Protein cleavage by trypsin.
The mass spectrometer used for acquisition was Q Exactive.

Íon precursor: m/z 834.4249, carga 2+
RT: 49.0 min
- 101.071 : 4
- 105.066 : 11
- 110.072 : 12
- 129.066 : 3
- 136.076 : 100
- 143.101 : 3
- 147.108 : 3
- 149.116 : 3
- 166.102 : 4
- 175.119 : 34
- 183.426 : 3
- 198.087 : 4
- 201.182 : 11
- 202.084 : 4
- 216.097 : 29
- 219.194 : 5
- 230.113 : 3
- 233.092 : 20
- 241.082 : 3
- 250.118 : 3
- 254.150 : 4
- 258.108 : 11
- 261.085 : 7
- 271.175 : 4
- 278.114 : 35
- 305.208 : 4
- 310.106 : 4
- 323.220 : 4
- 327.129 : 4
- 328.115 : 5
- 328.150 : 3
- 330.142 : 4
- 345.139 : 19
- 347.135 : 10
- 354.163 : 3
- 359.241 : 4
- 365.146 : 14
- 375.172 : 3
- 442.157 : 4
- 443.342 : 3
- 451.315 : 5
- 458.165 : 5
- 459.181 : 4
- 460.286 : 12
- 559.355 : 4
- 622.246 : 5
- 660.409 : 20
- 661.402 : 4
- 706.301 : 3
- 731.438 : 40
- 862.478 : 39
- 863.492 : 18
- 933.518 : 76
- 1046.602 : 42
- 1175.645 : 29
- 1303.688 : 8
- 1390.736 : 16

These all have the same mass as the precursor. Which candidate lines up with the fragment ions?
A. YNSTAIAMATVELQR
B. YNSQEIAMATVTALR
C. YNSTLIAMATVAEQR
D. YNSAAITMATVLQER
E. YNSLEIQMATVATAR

YNSQEIAMATVTALR, candidate B. b and y ions that find a matching peak: 5 for A, 15 for B, 5 for C, 5 for D and 5 for E.

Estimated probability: 99%
Fragment assignments: {"y1": 175.119, "y3": 359.241, "y4": 460.286, "y5": 559.355, "y6": 660.409, "y7": 731.438, "y8": 862.478, "y9": 933.518, "y10": 1046.602, "y11": 1175.645, "y12": 1303.688, "y13": 1390.736, "b2": 278.114, "b3": 365.146, "b5": 622.246, "y2-NH3": 271.175, "b2-NH3": 261.085, "b3-H2O": 347.135, "a2": 250.118, "SQ-H2O internal": 198.087, "NS internal": 202.084, "SQ internal": 216.097, "QE-CO internal": 230.113, "QE internal": 258.108, "SQE-H2O internal": 327.129, "NSQ internal": 330.142, "SQE internal": 345.139, "AMAT internal": 375.172, "NSQE internal": 459.181, "Imm-Q": 101.071, "Imm-Y": 136.076}